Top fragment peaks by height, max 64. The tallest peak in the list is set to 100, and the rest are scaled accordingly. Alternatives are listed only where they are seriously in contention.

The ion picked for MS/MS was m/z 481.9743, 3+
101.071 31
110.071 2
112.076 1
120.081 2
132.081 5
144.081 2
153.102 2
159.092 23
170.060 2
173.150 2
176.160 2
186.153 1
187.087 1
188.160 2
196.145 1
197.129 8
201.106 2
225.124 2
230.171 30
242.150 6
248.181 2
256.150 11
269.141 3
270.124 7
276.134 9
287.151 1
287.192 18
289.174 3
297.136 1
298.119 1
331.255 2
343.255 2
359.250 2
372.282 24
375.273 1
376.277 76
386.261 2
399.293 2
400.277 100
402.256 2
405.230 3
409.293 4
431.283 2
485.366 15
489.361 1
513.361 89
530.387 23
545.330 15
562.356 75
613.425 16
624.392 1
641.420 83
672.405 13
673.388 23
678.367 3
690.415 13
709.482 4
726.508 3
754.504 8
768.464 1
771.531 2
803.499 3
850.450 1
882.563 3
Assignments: 101.071 immonium Q, 159.092 immonium W, 230.171 cleaved tag, 242.150 int LQ, 287.192 b1, 359.250 y1-17, 372.282 a2, 376.277 y1, 400.277 b2, 402.256 y4(2+), 485.366 a3, 513.361 b3, 545.330 y2-17, 562.356 y2, 613.425 a4, 624.392 b4-17, 641.420 b4, 672.405 y3-18, 673.388 y3-17, 690.415 y3, 726.508 a5, 754.504 b5, 803.499 y4, 882.563 b6
Best match: [TMT6plex]-GLLQLQWK[TMT6plex]
Confidence: near certain
Modified residues: a TMT 6/10/11-plex tag on the N-terminus and a TMT 6/10/11-plex tag on K8 | Elemental formula: C63[13C]8H116N14[15N]2O15 | Calculated mass: 1442.9015 Da | Precursor mass error: -0.3 ppm | Cleavages seen: 7 of 7 | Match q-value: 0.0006 | Protein: Mitochondrial import receptor subunit TOM70 (TOMM70, O94826) | Residues: 517-524 | Taxon: Homo sapiens | Observed mass: 1442.901 Da

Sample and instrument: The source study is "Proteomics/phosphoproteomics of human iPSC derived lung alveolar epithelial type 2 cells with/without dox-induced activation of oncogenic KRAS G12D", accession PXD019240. This one is from Homo sapiens. Conditions of this sample: strain: iPSC line with NKX2-1 GFP and SFTPC tdTomato reporters; material: iPSC-derived alveolar epithelial type 2 cells; genotype: doxycycline-inducible KRAS G12D in AAVS1; extract: whole proteome; tmt mix: doxycycline vs vehicle. The digesting enzyme was trypsin. Mass spectrometer: Q Exactive HF-X. The peak lists were processed by MaxQuant, which moves fragments of known charge to their 1+ m/z.